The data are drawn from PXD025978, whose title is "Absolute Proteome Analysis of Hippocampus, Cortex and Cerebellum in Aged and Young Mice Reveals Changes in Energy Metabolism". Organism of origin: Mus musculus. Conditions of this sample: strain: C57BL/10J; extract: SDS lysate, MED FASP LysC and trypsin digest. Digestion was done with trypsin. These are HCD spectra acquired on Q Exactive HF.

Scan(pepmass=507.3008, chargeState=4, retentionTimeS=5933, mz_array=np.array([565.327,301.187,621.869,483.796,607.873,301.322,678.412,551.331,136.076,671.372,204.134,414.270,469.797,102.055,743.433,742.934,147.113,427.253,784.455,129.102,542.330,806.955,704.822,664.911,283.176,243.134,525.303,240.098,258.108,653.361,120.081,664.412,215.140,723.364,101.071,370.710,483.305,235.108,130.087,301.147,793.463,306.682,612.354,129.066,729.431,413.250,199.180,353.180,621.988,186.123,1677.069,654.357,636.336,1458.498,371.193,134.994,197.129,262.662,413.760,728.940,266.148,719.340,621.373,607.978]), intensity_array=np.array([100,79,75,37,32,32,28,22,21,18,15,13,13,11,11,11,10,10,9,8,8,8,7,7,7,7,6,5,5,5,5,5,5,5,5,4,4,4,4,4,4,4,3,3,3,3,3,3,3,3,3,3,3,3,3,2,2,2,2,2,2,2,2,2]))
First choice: RLARDQLIYLLEQLPGK (near certain)
Formula: C92H156N26O25; Calculated monoisotopic mass: 2025.1735 Da; Mass error: +0.3 ppm; Explained intensity: 74%; Bonds covered: 12 of 16; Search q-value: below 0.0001; Protein: Vacuolar protein sorting-associated protein 33B (Vps33b, P59016); Location: 20-36
Ion assignments: y1 at 147.113; y2 at 204.134; y3 at 301.187; y4 at 414.270; y5 at 542.330; y6 at 671.372; y7 at 784.455; b5 at 612.354; b5^2 at 306.682; b6^2 at 370.710; b7^2 at 427.253; b8^2 at 483.796; b9^2 at 565.327; b10^2 at 621.869; b11^2 at 678.412; b12^2 at 742.934; b13^2 at 806.955; y1-18 at 129.102; y1-17 at 130.087; y2-18 at 186.123; y3-18 at 283.176; y5-17 at 525.303; y6-18 at 653.361; int LE-28 at 215.140; int EQ-18 at 240.098; int LE at 243.134; int EQ at 258.108; int LEQ-18 at 353.180; int LEQ at 371.193; imm(Q) at 101.071; imm(E) at 102.055; imm(Y) at 136.076; b12^2 iso1 at 743.433